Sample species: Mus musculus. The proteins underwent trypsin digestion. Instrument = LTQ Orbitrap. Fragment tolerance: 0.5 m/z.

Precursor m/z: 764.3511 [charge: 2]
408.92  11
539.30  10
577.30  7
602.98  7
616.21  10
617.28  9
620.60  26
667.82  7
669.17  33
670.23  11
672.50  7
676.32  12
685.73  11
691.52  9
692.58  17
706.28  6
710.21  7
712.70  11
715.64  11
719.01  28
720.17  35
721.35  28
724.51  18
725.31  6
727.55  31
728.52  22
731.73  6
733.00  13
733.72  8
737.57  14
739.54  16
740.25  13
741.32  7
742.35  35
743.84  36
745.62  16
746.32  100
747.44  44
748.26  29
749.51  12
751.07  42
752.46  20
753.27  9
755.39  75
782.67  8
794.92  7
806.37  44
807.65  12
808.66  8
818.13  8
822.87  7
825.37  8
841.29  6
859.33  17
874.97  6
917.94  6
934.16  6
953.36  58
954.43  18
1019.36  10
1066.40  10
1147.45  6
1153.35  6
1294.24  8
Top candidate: GTESSIFHC[Carbamidomethyl]QFSK
Chance of being right: 99%
Mods: carbamidomethylation on C9 | Formula: C66H98N18O22S | Theoretical neutral mass: 1526.6824 Da | Mass error: +3.4 ppm | Intensity explained: 27% | Cleavages seen: 8 of 12 | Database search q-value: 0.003 | Protein: Scavenger receptor class A member 5 (Scara5, Q8K299) | Residues: 460-472 | Protein's organism: Mus musculus | Measured neutral mass: 1526.688 Da
Peaks accounted for:
y9++	577.30
y5	669.17
y5 isotope	670.23
b12++	691.52
p-H2O++	755.39
y6	806.37
b8-H2O	841.29
b8	859.33
y7	953.36
y7 isotope	954.43
b9	1019.36
y8	1066.40
b10	1147.45
y9	1153.35